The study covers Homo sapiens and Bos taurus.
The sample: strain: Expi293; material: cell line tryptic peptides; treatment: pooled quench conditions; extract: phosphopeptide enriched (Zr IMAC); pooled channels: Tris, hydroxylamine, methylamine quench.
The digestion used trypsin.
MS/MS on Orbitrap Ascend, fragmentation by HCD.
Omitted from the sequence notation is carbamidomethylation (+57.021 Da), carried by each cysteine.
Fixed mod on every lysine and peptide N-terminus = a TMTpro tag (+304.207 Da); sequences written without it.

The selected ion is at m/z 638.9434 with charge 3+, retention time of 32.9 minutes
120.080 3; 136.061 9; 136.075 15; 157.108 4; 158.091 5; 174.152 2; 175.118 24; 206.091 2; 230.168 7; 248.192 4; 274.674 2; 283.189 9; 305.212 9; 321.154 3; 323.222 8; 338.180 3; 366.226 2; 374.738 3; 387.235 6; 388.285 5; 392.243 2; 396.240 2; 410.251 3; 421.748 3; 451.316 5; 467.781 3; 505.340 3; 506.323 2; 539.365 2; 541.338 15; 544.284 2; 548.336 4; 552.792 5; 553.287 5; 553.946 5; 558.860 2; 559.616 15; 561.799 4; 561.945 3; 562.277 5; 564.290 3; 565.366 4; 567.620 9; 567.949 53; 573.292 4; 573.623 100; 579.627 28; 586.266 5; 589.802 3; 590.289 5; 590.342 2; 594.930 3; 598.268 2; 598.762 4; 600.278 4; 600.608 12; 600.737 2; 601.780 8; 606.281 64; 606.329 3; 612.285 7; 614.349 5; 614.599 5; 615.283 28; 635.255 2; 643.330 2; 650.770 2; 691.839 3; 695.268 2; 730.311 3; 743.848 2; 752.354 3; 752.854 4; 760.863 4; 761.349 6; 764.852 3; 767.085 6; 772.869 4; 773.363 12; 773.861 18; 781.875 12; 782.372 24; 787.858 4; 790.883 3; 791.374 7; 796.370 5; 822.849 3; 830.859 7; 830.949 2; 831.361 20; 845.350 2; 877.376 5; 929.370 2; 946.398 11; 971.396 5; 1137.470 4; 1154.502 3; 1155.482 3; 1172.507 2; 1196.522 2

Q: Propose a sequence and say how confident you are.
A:
#1 SRS[Phospho]RS[Phospho]FDYNYR (confident)

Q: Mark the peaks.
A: y1 +R 175.118; y2 +Y 338.180; y4 +YN 615.283; y5 +D 730.311; y6 +F 877.376; y8++ +RS[Phospho] 600.737; b1 +S 392.243; b2 +R 548.336; b2++ 274.674; b7++ 650.770; y1-H2O 157.108; y1-NH3 158.091; y2-NH3 321.154; y4-NH3 598.268; y7-H3PO4 946.398; y9-H3PO4++ 635.255; b4-H3PO4++ 387.235; b7-H3PO4++ 601.780; p-H3PO4+++ 606.281; immonium F 120.080; immonium Y 136.075; intact tag 305.212

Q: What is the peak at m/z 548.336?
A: Ion: b2. m/z: 548.336. Corresponds to the first 2 residues (SR), charge 1+.